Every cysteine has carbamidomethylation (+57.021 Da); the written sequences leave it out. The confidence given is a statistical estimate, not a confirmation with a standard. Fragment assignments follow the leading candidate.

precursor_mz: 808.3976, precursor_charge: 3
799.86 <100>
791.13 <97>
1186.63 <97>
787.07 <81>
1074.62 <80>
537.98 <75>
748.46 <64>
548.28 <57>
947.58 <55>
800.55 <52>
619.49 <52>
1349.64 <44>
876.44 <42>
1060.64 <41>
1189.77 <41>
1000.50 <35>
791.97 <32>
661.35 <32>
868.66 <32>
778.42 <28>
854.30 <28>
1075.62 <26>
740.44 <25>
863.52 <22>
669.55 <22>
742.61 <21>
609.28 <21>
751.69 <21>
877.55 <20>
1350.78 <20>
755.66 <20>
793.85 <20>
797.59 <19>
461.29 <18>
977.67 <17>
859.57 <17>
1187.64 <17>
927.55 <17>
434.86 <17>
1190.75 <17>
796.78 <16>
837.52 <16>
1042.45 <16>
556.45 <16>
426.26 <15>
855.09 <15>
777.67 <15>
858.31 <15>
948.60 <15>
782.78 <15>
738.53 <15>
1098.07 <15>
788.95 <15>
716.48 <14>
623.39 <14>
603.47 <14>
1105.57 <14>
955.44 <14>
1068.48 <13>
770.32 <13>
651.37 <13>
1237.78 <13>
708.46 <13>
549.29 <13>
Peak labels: no assignments
Interpretation: not identified
Neutral mass: 2422.171 Da

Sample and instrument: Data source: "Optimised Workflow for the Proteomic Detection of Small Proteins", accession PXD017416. Sample species: Bacillus subtilis subsp. subtilis str. 168. Experimental condition: strain: 168 trp+; material: cells; extract: Lys-C digest; method: LTQ Orbitrap Elite, CID. Peptides were fragmented with CID. Fragment m/z values are accurate only to about 0.5.